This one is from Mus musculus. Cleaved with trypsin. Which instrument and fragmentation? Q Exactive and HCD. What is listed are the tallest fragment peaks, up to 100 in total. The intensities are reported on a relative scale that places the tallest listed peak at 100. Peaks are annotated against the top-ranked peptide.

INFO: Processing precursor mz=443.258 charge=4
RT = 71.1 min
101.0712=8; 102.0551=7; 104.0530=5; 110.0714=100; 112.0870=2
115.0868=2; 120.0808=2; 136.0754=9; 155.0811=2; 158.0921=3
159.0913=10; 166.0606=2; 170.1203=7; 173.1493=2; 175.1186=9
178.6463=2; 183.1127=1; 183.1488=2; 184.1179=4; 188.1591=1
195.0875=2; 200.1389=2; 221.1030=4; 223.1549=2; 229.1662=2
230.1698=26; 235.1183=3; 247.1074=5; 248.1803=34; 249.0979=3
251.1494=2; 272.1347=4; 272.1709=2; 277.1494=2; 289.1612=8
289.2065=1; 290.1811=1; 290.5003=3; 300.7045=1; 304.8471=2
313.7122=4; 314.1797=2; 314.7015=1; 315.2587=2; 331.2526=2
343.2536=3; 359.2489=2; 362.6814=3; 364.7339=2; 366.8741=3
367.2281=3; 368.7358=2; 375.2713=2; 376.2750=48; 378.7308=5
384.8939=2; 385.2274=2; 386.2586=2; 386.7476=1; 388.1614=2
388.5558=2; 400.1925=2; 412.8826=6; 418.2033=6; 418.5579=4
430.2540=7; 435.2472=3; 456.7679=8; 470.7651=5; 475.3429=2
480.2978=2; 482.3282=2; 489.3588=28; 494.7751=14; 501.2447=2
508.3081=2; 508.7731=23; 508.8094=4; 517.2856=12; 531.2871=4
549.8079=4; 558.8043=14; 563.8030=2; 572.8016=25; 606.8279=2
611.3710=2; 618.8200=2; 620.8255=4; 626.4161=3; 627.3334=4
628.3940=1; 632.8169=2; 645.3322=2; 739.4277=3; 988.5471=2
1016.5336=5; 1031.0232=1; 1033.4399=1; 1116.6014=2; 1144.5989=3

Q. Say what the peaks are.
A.
| m/z | ion |
|---|---|
| 376.2750 | y1 |
| 489.3588 | y2 |
| 626.4161 | y3 |
| 313.7122 | y3²⁺ |
| 343.2536 | b1 |
| 628.3940 | b3 |
| 314.7015 | b3²⁺ |
| 378.7308 | b4²⁺ |
| 1016.5336 | b6 |
| 508.7731 | b6²⁺ |
| 1144.5989 | b7 |
| 572.8016 | b7²⁺ |
| 359.2489 | y1-NH3 |
| 627.3334 | y8-H2O²⁺ |
| 482.3282 | b2-NH3 |
| 611.3710 | b3-NH3 |
| 739.4277 | b4-NH3 |
| 435.2472 | b5-H2O²⁺ |
| 632.8169 | b8-NH3²⁺ |
| 315.2587 | a1 |
| 988.5471 | a6 |
| 1116.6014 | a7 |
| 223.1549 | internal HL-CO |
| 251.1494 | internal HL |
| 101.0712 | Q immonium |
| 102.0551 | E immonium |
| 104.0530 | M immonium |
| 110.0714 | H immonium |
| 112.0870 | R-NH3 immonium |
| 230.1698 | intact tag |

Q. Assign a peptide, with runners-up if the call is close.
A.
1. [+229.1629]-LREQMEQHLK[+229.1629] (very high)

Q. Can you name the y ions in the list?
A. y1, y2 and y3.

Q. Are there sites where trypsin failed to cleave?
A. n = 1; after R2.

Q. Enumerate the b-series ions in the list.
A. b1, b3, b4, b6 and b7.